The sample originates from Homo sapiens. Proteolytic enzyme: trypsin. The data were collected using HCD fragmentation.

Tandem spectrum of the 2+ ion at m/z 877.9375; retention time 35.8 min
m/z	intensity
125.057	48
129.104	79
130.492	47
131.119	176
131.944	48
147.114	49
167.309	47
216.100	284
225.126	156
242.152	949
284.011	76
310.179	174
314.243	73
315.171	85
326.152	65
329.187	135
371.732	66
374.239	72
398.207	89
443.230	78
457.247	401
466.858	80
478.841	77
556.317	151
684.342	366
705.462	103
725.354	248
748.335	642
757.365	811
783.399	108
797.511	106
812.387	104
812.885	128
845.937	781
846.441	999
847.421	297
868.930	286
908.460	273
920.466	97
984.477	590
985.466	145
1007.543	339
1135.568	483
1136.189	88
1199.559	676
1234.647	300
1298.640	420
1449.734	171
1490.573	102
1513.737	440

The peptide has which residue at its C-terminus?
Lysine (K).

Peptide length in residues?
It contains 15 residues.

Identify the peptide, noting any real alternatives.
IQSQVSQHVGSM(+15.99)FYK
Posterior probability: 0.99

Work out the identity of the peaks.
129.104 (y1-H2O); 147.114 (y1); 216.100 (int. QS); 225.126 (b2-NH3); 242.152 (b2); 310.179 (y2); 315.171 (int. SQV); 329.187 (b3); 443.230 (int. QSQV); 457.247 (b4); 556.317 (b5); 684.342 (y6-CH4SO); 748.335 (y6); 757.365 (y13++); 812.387 (y14-H2O++); 812.885 (y14-NH3++); 845.937 (precursor-CH4SO++); 846.441 (precursor-CH4SO++ isotope); 847.421 (y7); 868.930 (precursor-H2O++); 908.460 (b8); 984.477 (y8); 1007.543 (b9); 1135.568 (y10-CH4SO); 1199.559 (y10); 1298.640 (b12); 1449.734 (y13-CH4SO); 1513.737 (y13)

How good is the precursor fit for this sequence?
The theoretical m/z is 877.9302, which gives an error of +8.4 ppm.